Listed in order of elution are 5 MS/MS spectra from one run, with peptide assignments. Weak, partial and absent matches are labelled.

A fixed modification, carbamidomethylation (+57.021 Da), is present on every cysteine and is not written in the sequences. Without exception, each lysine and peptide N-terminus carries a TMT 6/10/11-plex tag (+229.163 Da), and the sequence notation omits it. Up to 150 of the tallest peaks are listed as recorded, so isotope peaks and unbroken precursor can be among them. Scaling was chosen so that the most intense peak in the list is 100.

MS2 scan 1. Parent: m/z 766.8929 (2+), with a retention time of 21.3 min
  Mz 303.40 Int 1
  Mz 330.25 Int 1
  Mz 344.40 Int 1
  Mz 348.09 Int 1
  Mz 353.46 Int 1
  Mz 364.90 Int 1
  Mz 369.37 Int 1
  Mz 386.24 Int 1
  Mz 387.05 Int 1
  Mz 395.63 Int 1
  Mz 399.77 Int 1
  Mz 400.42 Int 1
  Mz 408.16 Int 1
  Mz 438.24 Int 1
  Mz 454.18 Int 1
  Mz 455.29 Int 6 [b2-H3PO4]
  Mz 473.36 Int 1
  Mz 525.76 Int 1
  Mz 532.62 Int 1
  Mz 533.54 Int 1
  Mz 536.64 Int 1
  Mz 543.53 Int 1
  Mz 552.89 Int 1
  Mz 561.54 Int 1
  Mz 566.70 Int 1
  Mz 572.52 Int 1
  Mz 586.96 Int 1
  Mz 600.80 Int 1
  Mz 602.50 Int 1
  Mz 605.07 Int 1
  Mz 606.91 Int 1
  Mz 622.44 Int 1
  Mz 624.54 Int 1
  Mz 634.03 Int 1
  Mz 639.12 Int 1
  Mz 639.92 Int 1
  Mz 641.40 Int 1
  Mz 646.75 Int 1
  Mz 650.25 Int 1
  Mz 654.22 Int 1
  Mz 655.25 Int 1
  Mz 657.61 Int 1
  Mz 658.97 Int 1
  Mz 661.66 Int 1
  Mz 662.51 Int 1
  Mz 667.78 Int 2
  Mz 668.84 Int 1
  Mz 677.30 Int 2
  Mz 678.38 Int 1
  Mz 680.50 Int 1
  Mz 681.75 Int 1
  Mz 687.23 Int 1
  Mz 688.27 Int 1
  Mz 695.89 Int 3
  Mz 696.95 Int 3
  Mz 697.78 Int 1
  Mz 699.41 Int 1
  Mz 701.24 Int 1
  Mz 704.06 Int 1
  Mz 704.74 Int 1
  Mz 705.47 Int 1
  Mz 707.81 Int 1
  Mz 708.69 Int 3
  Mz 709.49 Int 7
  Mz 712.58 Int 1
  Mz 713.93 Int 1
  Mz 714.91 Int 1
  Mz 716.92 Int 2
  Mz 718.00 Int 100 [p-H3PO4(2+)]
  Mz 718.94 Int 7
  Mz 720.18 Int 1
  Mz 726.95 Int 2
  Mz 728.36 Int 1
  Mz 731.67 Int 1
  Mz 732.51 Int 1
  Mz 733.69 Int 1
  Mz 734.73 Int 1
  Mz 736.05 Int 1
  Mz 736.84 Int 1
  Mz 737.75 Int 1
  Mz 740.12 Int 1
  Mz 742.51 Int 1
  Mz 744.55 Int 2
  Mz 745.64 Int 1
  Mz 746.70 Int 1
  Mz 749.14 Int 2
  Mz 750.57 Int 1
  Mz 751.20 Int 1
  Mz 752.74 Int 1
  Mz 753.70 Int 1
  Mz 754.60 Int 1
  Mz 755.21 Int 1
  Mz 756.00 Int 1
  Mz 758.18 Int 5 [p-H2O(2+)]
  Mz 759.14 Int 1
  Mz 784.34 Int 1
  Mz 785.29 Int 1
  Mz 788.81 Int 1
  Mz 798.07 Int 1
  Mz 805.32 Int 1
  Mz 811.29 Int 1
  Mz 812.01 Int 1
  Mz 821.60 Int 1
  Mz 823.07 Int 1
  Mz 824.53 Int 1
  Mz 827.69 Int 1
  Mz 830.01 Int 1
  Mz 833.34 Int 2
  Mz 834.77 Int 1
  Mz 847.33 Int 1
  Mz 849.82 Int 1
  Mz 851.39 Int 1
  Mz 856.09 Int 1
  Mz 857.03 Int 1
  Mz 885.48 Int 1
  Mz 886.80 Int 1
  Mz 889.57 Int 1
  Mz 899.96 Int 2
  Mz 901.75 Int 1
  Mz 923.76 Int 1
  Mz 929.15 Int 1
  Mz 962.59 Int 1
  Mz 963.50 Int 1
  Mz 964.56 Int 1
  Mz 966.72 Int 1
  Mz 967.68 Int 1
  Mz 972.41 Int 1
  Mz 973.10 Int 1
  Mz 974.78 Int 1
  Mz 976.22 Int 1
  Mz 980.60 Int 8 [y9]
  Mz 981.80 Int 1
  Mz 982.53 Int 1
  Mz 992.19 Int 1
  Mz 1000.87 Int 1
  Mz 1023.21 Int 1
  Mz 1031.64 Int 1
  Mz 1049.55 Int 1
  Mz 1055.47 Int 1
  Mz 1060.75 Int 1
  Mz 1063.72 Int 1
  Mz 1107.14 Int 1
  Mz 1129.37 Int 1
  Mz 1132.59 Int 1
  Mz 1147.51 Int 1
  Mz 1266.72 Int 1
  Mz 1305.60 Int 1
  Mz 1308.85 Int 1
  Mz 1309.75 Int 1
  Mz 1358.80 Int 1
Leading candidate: RS[+79.9663]PPPSPTTQR
Confidence: 0.50
Other possibilities: RSPPPS[+79.9663]PTTQR, 0.10
Same sequence; the site is what is uncertain.
Precursor neutral mass: 1531.771 Da

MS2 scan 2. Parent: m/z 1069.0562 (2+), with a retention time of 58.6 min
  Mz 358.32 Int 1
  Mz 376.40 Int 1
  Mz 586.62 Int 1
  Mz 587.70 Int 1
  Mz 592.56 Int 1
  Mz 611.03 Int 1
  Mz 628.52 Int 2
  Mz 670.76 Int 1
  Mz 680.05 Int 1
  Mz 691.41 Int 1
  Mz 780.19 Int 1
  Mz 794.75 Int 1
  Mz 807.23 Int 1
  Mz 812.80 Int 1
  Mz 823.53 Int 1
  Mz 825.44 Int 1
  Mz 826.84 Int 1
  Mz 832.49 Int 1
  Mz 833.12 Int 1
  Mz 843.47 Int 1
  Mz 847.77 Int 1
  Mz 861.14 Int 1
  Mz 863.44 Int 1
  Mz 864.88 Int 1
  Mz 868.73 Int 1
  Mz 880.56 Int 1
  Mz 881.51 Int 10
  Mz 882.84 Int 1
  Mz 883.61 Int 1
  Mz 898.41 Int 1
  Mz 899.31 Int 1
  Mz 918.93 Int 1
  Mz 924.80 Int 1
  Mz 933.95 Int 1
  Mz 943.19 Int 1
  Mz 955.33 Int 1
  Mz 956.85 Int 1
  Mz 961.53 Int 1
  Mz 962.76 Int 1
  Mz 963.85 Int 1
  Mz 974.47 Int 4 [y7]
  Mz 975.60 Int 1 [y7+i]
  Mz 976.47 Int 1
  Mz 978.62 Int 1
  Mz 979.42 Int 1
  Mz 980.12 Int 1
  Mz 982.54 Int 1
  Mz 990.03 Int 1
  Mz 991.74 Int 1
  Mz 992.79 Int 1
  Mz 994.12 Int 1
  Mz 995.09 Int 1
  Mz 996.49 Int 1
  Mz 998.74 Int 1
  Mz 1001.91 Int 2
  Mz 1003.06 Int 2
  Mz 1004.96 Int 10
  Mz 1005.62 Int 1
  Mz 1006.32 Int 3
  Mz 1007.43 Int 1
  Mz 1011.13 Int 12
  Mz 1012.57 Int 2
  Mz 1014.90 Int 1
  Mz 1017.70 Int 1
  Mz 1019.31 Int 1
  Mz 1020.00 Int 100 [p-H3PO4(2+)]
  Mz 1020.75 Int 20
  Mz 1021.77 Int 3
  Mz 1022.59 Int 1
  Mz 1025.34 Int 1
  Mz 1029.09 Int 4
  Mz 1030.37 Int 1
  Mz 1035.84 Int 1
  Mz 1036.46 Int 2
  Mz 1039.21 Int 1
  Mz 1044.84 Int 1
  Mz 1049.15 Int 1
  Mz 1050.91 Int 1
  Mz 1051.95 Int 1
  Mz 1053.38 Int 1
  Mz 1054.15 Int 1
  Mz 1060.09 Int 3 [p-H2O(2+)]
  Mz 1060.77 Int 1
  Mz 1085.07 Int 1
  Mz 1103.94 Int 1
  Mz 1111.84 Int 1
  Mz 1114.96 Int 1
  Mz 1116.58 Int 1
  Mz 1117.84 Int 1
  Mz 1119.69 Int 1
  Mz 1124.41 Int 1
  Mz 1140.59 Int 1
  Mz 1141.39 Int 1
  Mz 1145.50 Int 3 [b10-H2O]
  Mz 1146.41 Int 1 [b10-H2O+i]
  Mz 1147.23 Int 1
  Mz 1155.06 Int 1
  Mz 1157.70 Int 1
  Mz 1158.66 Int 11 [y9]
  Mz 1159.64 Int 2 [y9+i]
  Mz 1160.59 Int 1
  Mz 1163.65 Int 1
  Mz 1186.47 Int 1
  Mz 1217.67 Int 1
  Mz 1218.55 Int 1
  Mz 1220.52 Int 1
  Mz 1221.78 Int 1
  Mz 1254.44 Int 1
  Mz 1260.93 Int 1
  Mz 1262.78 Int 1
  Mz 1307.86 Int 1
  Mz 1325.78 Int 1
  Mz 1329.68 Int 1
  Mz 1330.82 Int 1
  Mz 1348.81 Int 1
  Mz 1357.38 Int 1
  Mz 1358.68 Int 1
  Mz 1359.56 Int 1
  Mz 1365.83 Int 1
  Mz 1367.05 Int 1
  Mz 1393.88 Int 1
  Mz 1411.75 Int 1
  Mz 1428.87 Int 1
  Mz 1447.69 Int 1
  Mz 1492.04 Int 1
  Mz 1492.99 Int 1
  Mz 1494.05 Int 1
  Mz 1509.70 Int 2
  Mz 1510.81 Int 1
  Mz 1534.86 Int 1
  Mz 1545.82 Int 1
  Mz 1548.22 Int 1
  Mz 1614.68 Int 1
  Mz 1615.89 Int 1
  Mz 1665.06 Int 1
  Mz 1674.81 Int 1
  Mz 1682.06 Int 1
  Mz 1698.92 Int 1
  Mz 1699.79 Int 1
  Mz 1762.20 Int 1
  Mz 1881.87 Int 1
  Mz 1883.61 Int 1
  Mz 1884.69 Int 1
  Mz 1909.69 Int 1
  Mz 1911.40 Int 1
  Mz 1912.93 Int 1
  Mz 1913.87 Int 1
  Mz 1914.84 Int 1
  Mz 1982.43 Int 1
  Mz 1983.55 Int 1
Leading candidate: AGGGRPSS[+79.9663]PSPSVVSEK
Confidence: 0.70
Other possibilities: AGGGRPS[+79.9663]SPSPSVVSEK, 0.20
Same sequence; the site is what is uncertain.
Source protein: Calcium-dependent secretion activator 1 (Cadps, Q80TJ1); Location: 82-98; Protein's organism: Mus musculus; Precursor neutral mass: 2136.098 Da

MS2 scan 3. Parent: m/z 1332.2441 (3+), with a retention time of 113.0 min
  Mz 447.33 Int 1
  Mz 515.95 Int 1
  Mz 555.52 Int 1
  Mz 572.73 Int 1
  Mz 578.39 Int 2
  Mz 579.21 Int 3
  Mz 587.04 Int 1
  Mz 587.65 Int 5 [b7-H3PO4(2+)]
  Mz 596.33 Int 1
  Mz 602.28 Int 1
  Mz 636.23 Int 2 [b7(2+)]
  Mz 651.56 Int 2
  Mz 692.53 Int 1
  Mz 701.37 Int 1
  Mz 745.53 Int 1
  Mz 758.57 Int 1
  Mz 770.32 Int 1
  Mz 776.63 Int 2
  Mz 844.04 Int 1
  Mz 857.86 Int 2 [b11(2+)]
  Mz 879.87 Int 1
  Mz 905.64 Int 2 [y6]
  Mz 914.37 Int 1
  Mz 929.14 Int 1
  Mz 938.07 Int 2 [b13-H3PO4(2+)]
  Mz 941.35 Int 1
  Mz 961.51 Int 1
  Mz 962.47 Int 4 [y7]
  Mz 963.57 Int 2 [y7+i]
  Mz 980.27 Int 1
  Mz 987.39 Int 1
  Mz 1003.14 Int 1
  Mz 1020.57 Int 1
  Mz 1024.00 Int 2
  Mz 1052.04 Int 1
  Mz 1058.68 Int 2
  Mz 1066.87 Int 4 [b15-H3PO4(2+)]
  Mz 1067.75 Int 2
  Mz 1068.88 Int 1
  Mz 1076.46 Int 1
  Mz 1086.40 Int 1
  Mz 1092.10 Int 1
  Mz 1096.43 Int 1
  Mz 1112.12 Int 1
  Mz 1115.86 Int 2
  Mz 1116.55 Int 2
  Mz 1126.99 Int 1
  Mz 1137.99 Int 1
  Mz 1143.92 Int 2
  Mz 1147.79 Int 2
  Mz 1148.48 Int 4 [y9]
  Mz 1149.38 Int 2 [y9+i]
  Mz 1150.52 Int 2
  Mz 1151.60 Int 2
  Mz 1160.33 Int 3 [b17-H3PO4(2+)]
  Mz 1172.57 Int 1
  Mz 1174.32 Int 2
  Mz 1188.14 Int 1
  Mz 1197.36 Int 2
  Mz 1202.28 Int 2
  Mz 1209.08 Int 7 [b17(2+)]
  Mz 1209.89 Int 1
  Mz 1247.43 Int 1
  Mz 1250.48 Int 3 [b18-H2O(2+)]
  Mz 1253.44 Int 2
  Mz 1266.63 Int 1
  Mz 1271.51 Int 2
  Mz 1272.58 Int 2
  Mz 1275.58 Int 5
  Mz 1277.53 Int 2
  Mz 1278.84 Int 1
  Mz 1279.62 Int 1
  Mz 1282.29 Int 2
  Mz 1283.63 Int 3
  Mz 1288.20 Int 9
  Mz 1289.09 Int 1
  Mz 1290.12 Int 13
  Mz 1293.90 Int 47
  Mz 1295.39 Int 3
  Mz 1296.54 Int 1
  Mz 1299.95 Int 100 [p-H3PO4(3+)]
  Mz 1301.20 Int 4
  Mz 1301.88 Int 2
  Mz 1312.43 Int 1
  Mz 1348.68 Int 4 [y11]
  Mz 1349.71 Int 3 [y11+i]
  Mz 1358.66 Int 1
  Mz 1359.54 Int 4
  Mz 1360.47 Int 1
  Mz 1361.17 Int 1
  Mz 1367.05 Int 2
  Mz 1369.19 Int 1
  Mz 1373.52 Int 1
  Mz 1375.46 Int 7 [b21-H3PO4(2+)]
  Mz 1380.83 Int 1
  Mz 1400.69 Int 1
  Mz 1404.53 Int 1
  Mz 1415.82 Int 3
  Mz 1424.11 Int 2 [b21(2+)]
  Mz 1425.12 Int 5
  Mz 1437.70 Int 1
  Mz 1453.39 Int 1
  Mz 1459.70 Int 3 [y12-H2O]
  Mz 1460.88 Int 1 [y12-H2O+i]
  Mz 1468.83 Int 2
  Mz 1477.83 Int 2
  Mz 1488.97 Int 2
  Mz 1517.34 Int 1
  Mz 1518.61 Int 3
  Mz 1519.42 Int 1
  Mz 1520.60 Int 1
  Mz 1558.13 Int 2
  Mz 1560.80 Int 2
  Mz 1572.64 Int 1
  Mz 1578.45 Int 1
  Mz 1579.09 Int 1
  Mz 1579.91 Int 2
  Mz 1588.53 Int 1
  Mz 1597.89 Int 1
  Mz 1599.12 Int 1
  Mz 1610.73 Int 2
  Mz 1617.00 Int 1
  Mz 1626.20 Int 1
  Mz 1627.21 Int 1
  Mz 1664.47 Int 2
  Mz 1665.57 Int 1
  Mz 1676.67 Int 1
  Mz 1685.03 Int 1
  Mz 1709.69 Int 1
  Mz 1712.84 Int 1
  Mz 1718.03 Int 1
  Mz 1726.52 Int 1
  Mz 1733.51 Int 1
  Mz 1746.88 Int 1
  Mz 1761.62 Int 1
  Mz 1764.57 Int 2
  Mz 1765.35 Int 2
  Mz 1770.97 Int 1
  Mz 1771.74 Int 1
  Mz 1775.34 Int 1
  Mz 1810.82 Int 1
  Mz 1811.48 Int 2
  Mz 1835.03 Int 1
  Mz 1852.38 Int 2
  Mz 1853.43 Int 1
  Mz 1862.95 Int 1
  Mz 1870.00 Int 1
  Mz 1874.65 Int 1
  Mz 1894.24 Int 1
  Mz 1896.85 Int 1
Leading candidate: EGSS[+79.9663]EKDEGEQEEEEGETEAEGEGEEAEAK
Confidence: 0.50
Other possibilities: EGS[+79.9663]SEKDEGEQEEEEGETEAEGEGEEAEAK, 0.50
Same sequence; the site is what is uncertain.
Source protein: Neurofilament medium polypeptide (Nefm, P08553); Location: 548-577; Protein's organism: Mus musculus; Precursor neutral mass: 3993.710 Da

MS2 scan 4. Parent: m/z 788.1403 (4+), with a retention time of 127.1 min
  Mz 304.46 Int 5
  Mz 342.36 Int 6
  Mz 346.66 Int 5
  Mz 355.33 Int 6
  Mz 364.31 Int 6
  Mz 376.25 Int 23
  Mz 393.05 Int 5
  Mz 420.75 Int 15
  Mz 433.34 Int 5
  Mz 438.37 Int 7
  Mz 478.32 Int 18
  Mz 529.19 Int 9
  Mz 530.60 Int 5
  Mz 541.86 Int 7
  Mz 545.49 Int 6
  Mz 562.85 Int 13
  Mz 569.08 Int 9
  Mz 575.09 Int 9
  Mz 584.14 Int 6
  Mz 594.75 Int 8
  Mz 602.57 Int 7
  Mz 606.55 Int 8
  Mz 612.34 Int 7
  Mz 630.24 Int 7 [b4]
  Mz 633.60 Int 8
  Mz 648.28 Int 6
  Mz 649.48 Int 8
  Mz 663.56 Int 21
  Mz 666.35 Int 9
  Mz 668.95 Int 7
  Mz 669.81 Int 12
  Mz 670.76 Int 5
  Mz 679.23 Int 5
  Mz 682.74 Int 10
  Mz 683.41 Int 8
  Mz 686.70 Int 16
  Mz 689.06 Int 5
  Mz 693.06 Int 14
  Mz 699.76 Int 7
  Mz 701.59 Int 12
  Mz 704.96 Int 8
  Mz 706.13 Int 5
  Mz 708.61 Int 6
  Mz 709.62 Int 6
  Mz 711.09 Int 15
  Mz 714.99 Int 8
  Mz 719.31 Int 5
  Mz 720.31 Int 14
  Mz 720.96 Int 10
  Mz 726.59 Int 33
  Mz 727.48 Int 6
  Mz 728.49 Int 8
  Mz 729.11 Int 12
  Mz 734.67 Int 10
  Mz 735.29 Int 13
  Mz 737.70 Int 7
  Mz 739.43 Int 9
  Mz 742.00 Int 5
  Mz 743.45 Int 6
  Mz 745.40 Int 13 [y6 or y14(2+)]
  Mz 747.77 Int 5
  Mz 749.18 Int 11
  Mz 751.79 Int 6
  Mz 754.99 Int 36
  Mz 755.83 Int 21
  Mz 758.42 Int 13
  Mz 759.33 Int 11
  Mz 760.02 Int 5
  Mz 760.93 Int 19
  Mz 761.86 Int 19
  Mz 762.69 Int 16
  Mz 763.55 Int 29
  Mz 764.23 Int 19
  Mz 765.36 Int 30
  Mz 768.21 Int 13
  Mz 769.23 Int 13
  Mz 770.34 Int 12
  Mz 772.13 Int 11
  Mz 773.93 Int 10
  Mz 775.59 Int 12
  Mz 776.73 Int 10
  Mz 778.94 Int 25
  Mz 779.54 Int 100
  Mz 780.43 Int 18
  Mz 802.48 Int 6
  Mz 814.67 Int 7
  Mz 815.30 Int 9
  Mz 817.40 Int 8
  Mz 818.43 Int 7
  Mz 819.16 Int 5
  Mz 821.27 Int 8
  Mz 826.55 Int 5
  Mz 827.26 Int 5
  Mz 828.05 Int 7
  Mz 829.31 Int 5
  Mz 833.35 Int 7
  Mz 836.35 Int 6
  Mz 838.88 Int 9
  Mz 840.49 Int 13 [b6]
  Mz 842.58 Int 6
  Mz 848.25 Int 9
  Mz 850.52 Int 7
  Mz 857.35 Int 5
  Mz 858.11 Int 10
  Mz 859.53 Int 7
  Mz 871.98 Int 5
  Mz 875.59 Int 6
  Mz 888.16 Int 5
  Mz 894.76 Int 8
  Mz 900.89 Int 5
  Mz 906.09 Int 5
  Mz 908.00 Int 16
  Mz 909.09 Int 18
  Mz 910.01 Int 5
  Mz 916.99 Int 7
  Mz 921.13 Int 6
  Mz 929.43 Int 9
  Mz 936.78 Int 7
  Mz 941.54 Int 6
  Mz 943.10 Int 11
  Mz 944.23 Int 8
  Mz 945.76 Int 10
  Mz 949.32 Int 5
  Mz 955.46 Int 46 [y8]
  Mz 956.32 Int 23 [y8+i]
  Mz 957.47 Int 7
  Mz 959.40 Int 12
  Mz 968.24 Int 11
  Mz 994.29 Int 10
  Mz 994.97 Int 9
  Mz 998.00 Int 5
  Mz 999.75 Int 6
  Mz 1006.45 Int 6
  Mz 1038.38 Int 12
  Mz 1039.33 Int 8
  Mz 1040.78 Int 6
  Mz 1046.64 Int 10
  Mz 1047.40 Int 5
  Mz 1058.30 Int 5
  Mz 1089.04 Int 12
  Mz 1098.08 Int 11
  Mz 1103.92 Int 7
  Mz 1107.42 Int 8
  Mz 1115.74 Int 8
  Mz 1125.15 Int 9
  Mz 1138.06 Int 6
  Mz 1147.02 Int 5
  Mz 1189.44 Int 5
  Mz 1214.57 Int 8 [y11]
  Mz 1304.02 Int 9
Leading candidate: MAPTPIPTRS[+79.9663]PSDSSTASTPIAEQIER
Confidence: 0.20
Other possibilities: MAPTPIPTRSPSDSST[+79.9663]ASTPIAEQIER, 0.20; MAPTPIPTRSPSDSS[+79.9663]TASTPIAEQIER, 0.15; MAPTPIPTRSPSDS[+79.9663]STASTPIAEQIER, 0.15
Same sequence; the site is what is uncertain.
Precursor neutral mass: 3148.532 Da

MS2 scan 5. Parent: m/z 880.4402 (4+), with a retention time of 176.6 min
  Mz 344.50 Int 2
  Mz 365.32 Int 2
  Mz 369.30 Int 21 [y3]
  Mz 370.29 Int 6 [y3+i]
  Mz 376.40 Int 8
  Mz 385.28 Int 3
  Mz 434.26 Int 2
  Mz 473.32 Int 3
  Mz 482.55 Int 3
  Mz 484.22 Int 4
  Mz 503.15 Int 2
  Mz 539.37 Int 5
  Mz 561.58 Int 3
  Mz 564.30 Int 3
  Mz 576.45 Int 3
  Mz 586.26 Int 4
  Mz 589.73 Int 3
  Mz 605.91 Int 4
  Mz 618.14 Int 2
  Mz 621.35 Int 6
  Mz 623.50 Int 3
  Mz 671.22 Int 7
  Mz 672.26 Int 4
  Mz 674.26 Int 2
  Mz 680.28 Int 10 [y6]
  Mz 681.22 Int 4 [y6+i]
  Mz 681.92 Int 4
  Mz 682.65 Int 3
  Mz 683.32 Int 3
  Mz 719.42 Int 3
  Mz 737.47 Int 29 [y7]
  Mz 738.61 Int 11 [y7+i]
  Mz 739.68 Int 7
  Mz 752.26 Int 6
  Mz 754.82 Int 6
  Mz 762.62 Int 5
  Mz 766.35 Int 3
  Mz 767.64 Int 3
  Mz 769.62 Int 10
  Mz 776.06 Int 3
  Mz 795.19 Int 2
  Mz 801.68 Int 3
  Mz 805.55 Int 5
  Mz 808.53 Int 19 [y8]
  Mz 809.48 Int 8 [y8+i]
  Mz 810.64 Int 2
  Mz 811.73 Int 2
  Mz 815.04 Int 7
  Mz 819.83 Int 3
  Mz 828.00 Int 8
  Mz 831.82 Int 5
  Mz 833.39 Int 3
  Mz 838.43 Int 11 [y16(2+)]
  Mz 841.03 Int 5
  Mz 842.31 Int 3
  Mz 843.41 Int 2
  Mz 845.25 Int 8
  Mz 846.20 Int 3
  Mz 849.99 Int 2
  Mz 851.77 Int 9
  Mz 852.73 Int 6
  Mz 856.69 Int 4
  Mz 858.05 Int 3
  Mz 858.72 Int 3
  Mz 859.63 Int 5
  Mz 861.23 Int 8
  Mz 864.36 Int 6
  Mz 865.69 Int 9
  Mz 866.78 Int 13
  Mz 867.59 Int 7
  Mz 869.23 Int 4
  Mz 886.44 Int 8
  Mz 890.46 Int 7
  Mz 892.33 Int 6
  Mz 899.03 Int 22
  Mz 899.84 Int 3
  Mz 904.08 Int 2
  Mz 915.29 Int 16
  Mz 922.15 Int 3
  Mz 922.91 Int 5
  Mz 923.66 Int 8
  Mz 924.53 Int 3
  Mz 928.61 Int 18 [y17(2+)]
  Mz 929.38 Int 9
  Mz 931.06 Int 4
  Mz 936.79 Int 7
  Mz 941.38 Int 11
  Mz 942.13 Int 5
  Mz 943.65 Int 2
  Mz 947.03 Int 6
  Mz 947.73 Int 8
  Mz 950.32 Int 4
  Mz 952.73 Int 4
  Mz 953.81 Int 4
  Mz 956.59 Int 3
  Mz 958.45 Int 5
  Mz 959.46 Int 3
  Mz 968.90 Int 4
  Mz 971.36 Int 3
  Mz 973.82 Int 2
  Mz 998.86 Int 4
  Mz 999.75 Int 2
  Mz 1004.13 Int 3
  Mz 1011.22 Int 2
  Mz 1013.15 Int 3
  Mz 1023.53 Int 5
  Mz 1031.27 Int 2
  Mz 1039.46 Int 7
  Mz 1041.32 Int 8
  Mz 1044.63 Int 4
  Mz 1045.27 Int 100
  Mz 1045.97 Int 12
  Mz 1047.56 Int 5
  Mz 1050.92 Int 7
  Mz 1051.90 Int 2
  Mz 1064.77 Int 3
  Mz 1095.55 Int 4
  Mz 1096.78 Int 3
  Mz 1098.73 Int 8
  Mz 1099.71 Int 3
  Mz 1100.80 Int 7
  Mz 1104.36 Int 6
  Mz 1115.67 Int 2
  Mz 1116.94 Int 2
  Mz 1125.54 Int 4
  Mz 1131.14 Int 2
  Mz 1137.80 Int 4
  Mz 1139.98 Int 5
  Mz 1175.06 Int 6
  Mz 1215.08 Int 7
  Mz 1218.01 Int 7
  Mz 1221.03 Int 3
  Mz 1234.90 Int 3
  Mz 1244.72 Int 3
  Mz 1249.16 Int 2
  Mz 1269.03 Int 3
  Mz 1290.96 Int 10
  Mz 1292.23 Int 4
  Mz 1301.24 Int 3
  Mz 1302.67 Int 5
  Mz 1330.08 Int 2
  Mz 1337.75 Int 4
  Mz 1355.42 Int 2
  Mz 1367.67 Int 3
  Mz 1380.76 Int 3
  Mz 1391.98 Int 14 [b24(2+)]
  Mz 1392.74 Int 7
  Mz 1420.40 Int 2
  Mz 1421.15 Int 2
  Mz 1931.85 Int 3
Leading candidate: ELSSAVSPPNLHSDT[+79.9663]PTFSYASLAGPTIPPR
Confidence: 0.40
Other possibilities: ELSSAVS[+79.9663]PPNLHSDTPTFSYASLAGPTIPPR, 0.20; ELSSAVSPPNLHS[+79.9663]DTPTFSYASLAGPTIPPR, 0.10; ELSSAVSPPNLHSDTPTFSYAS[+79.9663]LAGPTIPPR, 0.10
Same sequence; the site is what is uncertain.
Precursor neutral mass: 3517.732 Da

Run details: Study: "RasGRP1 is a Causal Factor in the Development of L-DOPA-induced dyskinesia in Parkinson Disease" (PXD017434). Derived from Mus musculus. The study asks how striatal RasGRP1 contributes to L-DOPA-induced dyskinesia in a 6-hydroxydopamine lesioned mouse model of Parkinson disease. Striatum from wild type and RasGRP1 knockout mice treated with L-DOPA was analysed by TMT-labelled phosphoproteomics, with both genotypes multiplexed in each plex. The sample: material: striatum; treatment: L-DOPA; extract: phosphopeptide enrichment (Fe-NTA). Digested with trypsin. Spectra were acquired by CID fragmentation; the instrument was Orbitrap Fusion. Expect fragment mass errors of up to 0.5 m/z.